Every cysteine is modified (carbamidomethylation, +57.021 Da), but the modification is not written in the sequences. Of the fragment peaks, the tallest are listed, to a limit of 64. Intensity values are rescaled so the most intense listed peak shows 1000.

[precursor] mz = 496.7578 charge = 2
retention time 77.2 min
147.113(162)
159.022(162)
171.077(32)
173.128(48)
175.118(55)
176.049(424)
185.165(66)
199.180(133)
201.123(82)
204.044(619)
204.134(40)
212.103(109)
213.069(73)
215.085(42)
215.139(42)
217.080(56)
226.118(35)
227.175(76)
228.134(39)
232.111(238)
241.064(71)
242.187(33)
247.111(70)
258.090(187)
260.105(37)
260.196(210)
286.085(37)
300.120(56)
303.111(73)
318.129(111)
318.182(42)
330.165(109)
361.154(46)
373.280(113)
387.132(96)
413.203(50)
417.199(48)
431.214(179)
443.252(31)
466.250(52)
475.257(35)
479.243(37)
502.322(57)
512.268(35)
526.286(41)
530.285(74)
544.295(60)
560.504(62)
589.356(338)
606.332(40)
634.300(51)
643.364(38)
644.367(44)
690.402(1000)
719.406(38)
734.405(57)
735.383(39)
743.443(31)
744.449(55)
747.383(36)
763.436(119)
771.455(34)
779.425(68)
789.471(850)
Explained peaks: 147.113 = y1; 260.196 = y2; 373.280 = y3; 502.322 = y4; 589.356 = y5; 690.402 = y6; 789.471 = y7; 204.044 = b1; 303.111 = b2; 242.187 = y2-H2O; 771.455 = y7-H2O; 176.049 = a1; 173.128 = int(VT-CO); 199.180 = int(LL-CO); 201.123 = int(VT); 217.080 = int(SE); 227.175 = int(LL); 300.120 = int(TSE-H2O); 318.129 = int(TSE); 330.165 = int(SEL); 417.199 = int(VTSE); 431.214 = int(TSEL); 443.252 = int(SELL)
Likeliest peptide: [+43.0058]-CVTSELLK
Confidence in the match: 99%
Modifications: carbamylation on the N-terminus | Molecular formula: C41H73N11O15S | Monoisotopic mass: 991.5008 Da | Share of listed intensity explained: 65% | Backbone bonds with an ion: 7 of 7 | Taxon: Homo sapiens | Order not shown by the fragments: none

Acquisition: Species sampled: Homo sapiens. Proteolysis: trypsin. Fragmentation technique: HCD.